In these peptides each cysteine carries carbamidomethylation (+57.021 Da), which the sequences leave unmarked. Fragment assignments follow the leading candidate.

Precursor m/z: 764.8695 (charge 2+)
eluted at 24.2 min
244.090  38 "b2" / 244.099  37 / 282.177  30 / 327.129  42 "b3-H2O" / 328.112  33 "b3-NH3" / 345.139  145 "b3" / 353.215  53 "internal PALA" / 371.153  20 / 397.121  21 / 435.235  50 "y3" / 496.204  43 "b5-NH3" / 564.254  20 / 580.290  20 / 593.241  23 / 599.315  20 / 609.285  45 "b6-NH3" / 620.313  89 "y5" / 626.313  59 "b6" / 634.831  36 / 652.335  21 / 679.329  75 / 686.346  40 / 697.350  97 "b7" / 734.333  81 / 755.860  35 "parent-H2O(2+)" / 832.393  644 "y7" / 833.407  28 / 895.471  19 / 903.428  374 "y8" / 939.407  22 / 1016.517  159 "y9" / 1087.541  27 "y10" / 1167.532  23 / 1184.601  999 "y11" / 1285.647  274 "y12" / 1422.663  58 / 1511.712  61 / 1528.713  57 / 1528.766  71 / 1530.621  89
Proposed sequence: NETPALAPDGQPYR 99%
Molecular formula: C66H101N19O23
Monoisotopic mass: 1527.7318 Da
Precursor error: -4.8 ppm
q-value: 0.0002
From protein: Aldose 1-epimerase (galM, P0A9C3)
Position in protein: 3-16
Species: Escherichia coli
Neutral mass: 1527.724 Da
Order not shown by the fragments: N1-E2, P8-D9, G10-Q11, P12-R14

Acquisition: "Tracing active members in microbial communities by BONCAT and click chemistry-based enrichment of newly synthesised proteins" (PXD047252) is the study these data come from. Species in the dataset: Saccharomyces cerevisiae and Escherichia coli str. K-12 substr. W3110. The study develops a workflow to enrich newly synthesised proteins labelled by BONCAT (azidohomoalanine) using click chemistry and streptavidin affinity capture for metaproteomics. It was tested on a mixture of AHA-labelled E. coli shifted from glucose to lactose and unlabelled yeast. It was then applied to a laboratory biogas reactor community shifted from glucose to ethanol. Conditions of this sample: extract: newly synthesised protein eluate (amino acid-blocked streptavidin beads). The proteins underwent trypsin digestion. Instrument | Bruker Daltonics timsTOF series.